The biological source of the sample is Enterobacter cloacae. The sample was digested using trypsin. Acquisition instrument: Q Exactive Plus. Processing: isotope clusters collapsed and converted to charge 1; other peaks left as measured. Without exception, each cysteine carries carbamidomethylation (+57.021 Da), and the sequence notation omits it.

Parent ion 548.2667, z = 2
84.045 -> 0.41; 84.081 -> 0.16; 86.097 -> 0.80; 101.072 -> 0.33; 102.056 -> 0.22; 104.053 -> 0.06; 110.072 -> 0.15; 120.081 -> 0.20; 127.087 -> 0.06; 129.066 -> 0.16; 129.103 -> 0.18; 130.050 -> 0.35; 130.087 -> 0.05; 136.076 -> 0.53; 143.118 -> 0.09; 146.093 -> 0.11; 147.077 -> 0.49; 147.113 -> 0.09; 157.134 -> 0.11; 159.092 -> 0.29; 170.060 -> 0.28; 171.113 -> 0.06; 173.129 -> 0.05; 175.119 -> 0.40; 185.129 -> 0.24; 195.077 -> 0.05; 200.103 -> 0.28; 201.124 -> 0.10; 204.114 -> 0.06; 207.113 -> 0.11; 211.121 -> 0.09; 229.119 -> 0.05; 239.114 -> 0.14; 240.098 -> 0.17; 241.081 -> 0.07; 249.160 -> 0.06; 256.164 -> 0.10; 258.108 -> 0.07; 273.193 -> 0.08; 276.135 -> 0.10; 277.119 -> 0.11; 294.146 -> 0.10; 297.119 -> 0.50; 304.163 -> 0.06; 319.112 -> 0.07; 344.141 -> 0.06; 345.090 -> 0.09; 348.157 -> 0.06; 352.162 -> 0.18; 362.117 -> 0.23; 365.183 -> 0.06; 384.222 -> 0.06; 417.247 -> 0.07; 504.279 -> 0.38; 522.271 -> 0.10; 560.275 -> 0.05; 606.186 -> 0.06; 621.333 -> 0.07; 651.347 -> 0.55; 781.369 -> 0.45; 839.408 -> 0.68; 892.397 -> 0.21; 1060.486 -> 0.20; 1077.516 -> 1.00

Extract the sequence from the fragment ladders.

The precursor m/z of 548.2667 at charge 2+ translates to a neutral mass of 1094.519 Da.

The y-ion series, read from the C-terminus, with a start of 19.018 (water plus a proton):
y1 175.119: +156.101 = R
y2 304.163: +129.044 = E
y3 417.247: +113.084 = L/I
y4 504.279: +87.032 = S
y5 651.347: +147.068 = F
y7 839.408: +188.061 = a gap that could be G + M, or S + T
MH+ - last y ion: 256.12 = tentatively Q + Q

What the steps support is {256.12}{188.061}FSLER; they leave the rest open. L is written for L/I.

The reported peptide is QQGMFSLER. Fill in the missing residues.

256.12 Da is QQ, whose residues add up to 256.117.
188.061 Da is GM, whose residues add up to 188.062.
Whole peptide: calculated 1094.518 Da, measured 1094.519.

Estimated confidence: almost certain
What each peak is:
mz,ion
84.05,Imm-E-18
86.10,Imm-L/I
101.07,a1
102.06,Imm-E
104.05,Imm-M
120.08,Imm-F
175.12,y1
239.11,b2-18
240.10,b2-17
297.12,b3-17
304.16,y2
417.25,y3
504.28,y4
651.35,y5
839.41,y7